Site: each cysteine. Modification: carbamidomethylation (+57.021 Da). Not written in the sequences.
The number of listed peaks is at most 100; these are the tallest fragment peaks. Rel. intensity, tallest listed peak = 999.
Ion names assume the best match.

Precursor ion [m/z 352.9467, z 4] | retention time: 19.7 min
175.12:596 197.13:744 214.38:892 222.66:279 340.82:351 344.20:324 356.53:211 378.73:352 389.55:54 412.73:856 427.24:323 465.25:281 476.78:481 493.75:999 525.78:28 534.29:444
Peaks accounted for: y1 = 175.12 | y3++ = 222.66 | y5++ = 344.20 | y8+++ = 356.53 | y9+++ = 389.55 | y6++ = 412.73 | y7++ = 476.78 | y8-NH3++ = 525.78 | y8++ = 534.29
ID: EIVN[Deamidated]KHNELRR - confident, 98%
Modified residues: deamidation on N4; Chemical formula: C59H101N21O19; Calculated mass: 1407.7583 Da; Bonds covered: 7 of 10

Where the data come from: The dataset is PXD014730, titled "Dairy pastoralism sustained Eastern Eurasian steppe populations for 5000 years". Sample details: organism: Homo sapiens (ancient); material: dental calculus; extract: demineralized, SP3 protein extraction. The digesting enzyme was trypsin. The instrument was Q Exactive.